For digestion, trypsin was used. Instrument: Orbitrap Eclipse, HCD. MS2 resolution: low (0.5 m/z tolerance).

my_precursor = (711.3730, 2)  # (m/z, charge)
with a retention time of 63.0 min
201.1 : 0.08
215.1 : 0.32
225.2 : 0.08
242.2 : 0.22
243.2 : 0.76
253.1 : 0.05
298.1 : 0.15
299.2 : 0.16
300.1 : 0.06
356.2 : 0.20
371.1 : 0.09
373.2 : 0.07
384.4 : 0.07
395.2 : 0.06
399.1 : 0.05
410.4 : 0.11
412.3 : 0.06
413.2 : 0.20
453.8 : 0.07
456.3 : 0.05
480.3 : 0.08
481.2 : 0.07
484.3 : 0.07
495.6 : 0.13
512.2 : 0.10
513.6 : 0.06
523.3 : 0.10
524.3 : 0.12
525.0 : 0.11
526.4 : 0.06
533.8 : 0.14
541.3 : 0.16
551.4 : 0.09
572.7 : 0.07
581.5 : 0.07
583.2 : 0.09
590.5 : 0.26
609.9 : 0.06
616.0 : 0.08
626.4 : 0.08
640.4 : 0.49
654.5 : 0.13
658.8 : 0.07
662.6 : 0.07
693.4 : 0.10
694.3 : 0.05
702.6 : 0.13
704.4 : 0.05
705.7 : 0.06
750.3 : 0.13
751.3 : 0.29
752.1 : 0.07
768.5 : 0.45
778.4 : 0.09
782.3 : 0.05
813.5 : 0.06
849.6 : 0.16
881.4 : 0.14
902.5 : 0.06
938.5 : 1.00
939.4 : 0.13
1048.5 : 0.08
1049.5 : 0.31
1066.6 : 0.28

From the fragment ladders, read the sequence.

At charge 2+, a precursor m/z of 711.3730 gives a neutral mass of 1420.731 Da.

y series (read from the C-terminus; start 19.018, water plus a proton):
y(n) 298.1: +279.1 = an open gap
y(n) 413.2: +115.1 = D
y(n) 512.2: +99.0 = V
y(n) 583.2: +71.0 = A
y(n) 640.4: +57.2 = G
y(n) 768.5: +128.1 = K/Q
y(n) 881.4: +112.9 = L/I
y(n) 938.5: +57.1 = G
y(n) 1066.6: +128.1 = K/Q
The gap from the last y ion to the whole peptide (MH+) is 355.1, which corresponds to an open gap

Reading from the N-terminal end, the b series starts at a proton (1.007):
b2 243.2: +242.2 = possibly E + L/I, or K/Q + N (order not shown)
b3 356.2: +113.0 = L/I
b4 484.3: +128.1 = K/Q
b5 541.3: +57.0 = G
b6 654.5: +113.2 = L/I
b7 782.3: +127.8 = K/Q

These singly charged ions give only part of the sequence: [242.2 Da]L(K/Q)GL(K/Q)GAVD[279.1 Da]. Mass does not tell L from I, so L stands for either.

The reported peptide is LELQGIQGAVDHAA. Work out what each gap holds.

242.2: LE, 242.127 by calculation
279.1: HAA, 279.133 by calculation
Peptide mass: 1420.731 Da (calculated).

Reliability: very strong
Annotation: 938.5 = y10 | 243.2 = b2 | 640.4 = y7 | 768.5 = y8 | 215.1 = a2 | 1049.5 = y11-NH3 | 1066.6 = y11 | 590.5 = y12++ | 413.2 = y4 | 356.2 = b3 | 541.3 = b5 | 298.1 = y3 | 881.4 = y9 | 533.8 = y11++ | 702.6 = prec-H2O++ | 654.5 = b6 | 939.4 = y10 isotope | 524.3 = b5-NH3 | 525.0 = y11-H2O++ | 523.3 = b5-H2O | 512.2 = y5 | 583.2 = y6 | 626.4 = a6 | 1048.5 = y11-H2O | 225.2 = b2-H2O | 484.3 = b4 | 395.2 = y4-H2O | 782.3 = b7 | 456.3 = a4